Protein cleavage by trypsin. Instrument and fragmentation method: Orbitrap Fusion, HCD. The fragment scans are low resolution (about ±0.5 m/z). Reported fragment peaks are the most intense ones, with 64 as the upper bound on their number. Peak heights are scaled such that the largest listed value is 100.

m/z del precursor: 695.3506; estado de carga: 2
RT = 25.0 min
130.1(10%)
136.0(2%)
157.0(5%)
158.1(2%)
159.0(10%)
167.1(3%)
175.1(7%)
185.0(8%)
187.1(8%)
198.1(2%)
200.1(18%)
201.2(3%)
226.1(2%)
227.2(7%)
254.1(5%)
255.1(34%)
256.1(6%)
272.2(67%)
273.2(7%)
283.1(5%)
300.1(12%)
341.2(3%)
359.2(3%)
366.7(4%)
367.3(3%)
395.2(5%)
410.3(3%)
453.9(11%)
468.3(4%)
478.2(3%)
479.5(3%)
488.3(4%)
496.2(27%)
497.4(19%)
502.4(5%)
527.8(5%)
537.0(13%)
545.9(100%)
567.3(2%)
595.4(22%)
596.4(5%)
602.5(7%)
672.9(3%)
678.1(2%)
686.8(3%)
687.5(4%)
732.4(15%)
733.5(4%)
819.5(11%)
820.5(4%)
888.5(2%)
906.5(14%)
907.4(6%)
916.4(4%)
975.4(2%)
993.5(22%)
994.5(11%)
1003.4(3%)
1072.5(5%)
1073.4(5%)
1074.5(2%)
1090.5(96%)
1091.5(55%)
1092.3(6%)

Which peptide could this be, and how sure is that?
1. WLPSSSHVTGYR (99%)

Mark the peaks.
  136.0 immonium Y
  157.0 y1-H2O
  175.1 y1
  272.2 a2
  300.1 b2
  366.7 y6²⁺
  395.2 y3
  410.3 y7²⁺
  453.9 y8²⁺
  478.2 y4-H2O
  496.2 y4
  537.0 y10-H2O²⁺
  545.9 y10²⁺
  595.4 y5
  596.4 y5 13C
  732.4 y6
  733.5 y6 13C
  819.5 y7
  820.5 y7 13C
  888.5 y8-H2O
  906.5 y8
  907.4 y8 13C
  975.4 y9-H2O
  993.5 y9
  994.5 y9 13C
  1072.5 y10-H2O
  1090.5 y10
  1091.5 y10 13C

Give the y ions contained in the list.
y1, y3, y4, y5, y6, y7, y8, y9 and y10.